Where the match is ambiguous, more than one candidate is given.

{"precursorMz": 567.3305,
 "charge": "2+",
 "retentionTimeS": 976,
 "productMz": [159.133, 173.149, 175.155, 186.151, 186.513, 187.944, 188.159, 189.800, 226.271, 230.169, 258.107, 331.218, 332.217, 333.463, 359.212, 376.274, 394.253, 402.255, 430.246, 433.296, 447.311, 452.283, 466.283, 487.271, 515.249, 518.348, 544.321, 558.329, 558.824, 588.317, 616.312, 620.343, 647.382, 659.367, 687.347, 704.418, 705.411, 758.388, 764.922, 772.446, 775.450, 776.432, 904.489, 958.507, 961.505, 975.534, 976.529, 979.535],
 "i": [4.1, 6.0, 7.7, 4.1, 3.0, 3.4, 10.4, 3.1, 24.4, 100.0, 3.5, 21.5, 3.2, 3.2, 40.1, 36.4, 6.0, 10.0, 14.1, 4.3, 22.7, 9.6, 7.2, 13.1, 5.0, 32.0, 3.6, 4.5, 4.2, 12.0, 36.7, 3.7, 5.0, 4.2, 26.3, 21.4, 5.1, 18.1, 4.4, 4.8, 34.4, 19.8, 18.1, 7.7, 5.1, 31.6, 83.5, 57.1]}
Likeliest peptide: (+229.16)-EAGEAAK(+229.16)
Estimated confidence: 99%
Modifications: a TMT 6/10/11-plex tag on the N-terminus and a TMT 6/10/11-plex tag on K7
Chemical formula: C43[13C]8H86N10[15N]2O16
Error: -2.6 ppm
Share of listed intensity explained: 56%
Bond coverage: 6 of 6
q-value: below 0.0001
Neutral mass: 1132.646 Da
Annotated peaks: 376.274 y1 +K(+229.16), 447.311 y2 +A, 518.348 y3 +A, 647.382 y4 +E, 704.418 y5 +G, 775.450 y6 +A, 359.212 b1 +(+229.16)-E, 430.246 b2 +A, 487.271 b3 +G, 616.312 b4 +E, 687.347 b5 +A, 758.388 b6 +A, 331.218 a1, 402.255 a2, 588.317 a4, 558.329 precursor-H2O++, 558.824 precursor-NH3++, 258.107 internal AGE, 230.169 whole tag

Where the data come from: Source organism: Homo sapiens. Experimental condition: strain: SaOS-2; material: osteosarcoma cells; tmt mix: MST4 overexpression and empty vector control, three replicates each. Digestion of the proteins employed trypsin. Spectra were recorded on Orbitrap Fusion using HCD fragmentation.